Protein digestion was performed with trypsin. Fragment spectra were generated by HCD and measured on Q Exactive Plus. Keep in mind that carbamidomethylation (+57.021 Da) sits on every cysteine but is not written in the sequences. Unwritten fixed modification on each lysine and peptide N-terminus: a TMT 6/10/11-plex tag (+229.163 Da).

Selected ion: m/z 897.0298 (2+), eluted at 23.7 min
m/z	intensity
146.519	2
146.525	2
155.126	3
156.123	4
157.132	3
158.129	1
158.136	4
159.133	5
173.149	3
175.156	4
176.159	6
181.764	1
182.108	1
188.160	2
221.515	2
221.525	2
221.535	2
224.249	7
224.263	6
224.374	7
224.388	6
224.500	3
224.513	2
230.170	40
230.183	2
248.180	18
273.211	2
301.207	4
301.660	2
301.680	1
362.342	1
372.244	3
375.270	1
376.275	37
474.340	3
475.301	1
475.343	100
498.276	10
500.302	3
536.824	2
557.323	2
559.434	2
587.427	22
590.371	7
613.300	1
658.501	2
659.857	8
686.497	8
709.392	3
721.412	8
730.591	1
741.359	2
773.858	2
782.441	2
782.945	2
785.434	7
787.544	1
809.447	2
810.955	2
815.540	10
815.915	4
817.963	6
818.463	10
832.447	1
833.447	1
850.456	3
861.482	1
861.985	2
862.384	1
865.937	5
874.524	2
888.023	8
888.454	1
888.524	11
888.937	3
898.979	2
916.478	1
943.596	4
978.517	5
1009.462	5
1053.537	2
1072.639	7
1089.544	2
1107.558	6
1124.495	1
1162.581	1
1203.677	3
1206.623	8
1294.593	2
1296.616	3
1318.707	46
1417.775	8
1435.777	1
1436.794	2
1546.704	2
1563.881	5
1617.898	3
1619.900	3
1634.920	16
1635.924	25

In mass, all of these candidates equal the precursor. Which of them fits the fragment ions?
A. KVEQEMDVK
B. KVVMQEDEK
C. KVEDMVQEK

Candidate A.

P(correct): 0.99
Annotation:
230.170 → tag ion
376.275 → y1
475.343 → y2
536.824 → b5^2
559.434 → a1
587.427 → b1
590.371 → y3
658.501 → a2
659.857 → b7^2
686.497 → b2
709.392 → b8^2
721.412 → y4
787.544 → a3
815.540 → b3
832.447 → y5-H2O
833.447 → y5-H2O+i
850.456 → y5
888.023 → parent-H2O^2
888.524 → parent-H2O^2+i
943.596 → b4
978.517 → y6
1072.639 → b5
1089.544 → y7-H2O
1107.558 → y7
1203.677 → b6
1206.623 → y8
1318.707 → b7
1417.775 → b8